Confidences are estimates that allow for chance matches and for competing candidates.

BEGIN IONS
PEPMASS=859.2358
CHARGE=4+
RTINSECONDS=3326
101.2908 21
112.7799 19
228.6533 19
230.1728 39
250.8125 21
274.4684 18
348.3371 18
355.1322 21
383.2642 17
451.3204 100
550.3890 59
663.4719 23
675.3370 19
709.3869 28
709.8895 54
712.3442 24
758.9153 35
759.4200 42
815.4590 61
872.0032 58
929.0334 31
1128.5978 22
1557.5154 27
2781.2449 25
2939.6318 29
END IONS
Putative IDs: {"(tmtpro)-EDYTGK(tmtpro)DVLILGGGDGGILC(cam)EIVK(tmtpro)": "fairly high, 90%"}
Precursor mass error: +4.2 ppm | Intensity explained: 54% | Cleavages seen: 9 of 23 | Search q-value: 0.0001 | Neutral mass: 3432.914 Da | Residues whose order the peaks leave open: E1-Y3, T4-D7, L11-G17, I18-E21
Peaks accounted for: 451.3204 (y1), 550.3890 (y2), 663.4719 (y3), 709.3869 (b7^2), 712.3442 (b3), 758.9153 (b8^2), 759.4200 (b8^2 isotope), 815.4590 (b9^2), 872.0032 (b10^2), 1128.5978 (b17^2)

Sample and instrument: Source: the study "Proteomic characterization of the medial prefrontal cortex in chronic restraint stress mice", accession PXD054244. The sample material stems from Mus musculus. Sample conditions: material: medial prefrontal cortex. enzyme=trypsin. The experiment used Orbitrap Fusion Lumos as its mass spectrometer.